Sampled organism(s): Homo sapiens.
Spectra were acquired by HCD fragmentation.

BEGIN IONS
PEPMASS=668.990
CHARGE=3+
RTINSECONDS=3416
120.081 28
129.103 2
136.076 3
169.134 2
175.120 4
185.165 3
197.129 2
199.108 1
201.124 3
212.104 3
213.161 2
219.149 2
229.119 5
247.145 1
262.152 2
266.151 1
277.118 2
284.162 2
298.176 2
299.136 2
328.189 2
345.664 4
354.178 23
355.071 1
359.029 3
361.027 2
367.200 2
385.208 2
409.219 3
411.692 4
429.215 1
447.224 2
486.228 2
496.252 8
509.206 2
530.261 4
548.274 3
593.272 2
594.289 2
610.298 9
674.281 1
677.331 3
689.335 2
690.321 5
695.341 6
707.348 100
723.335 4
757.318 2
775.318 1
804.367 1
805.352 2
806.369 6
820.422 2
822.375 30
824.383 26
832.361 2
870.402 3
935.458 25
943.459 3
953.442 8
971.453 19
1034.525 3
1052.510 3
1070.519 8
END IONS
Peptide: TPVSYFEFVIDPNSFSR (0.99)
Molecular formula: C94H133N21O28; Backbone bonds with an ion: 15 of 16; From protein: EP300-interacting inhibitor of differentiation 3 (EID3, Q8N140); Measured neutral mass: 2003.948 Da; Order not fixed by the main ion series: T1-P2
Annotation: 707.348 (y6); 822.375 (y7); 120.081 (imm. F); 824.383 (b7); 935.458 (y8); 354.178 (y6++); 971.453 (b8); 610.298 (y5); 953.442 (b8-H2O); 496.252 (y4); 1070.519 (b9); 806.369 (b7-H2O); 695.341 (b6); 690.321 (y6-NH3); 229.119 (internal ID); 530.261 (b5-H2O); 345.664 (y6-NH3++); 411.692 (y7++); 723.335 (internal PVSYFE); 175.120 (y1); 1034.525 (y9); 677.331 (b6-H2O); 1052.510 (b9-H2O); 548.274 (b5); 409.219 (y3); 201.124 (internal ID-CO); 943.459 (y16-H2O++); 212.104 (internal PN); 185.165 (internal VI-CO); 136.076 (imm. Y); 219.149 (internal FV-CO); 594.289 (internal PVSYF); 689.335 (y6-H2O); 593.272 (y5-NH3); 298.176 (b3); 262.152 (y2); 328.189 (internal VID); 447.224 (internal PVSY); 169.134 (internal PV-CO); 277.118 (internal FE); 197.129 (internal PV); 385.208 (b4); 284.162 (internal PVS); 805.352 (y7-NH3); 299.136 (internal PNS); 213.161 (internal VI); 367.200 (b4-H2O); 266.151 (internal PVS-H2O); 199.108 (b2); 247.145 (internal FV); 804.367 (y7-H2O)